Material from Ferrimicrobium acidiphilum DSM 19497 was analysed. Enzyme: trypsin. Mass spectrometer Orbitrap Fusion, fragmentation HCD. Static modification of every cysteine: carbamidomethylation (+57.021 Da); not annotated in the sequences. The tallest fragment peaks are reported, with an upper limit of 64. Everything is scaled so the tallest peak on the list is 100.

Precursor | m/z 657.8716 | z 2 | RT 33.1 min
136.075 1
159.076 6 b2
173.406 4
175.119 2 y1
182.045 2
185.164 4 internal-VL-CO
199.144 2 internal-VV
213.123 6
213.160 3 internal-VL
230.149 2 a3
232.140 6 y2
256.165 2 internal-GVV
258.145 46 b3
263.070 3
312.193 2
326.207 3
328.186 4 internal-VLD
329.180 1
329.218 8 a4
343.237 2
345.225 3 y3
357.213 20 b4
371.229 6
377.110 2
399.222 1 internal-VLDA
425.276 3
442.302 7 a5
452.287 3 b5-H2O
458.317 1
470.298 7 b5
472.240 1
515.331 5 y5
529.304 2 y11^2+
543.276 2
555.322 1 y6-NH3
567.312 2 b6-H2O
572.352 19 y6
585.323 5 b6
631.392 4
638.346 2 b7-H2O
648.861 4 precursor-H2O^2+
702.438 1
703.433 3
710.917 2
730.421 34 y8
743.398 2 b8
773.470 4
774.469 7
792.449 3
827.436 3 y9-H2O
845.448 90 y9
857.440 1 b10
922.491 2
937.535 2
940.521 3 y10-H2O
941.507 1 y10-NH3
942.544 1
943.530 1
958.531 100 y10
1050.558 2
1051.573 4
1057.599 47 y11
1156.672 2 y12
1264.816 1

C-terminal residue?
R, that is, arginine.

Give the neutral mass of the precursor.
1313.729 Da, the result of (m/z minus 1.00728) times 2.

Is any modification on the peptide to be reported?
No modifications to list.

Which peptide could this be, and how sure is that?
1) TGVVLDASGGLLGR (very strong, 99%)

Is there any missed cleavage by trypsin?
No missed sites.

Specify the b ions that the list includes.
b2, b3, b4, b5, b6, b8 and b10.

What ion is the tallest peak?
You are looking at y10 at m/z 958.531, which corresponds to the last 10 residues (LDASGGLLGR), charge 1+.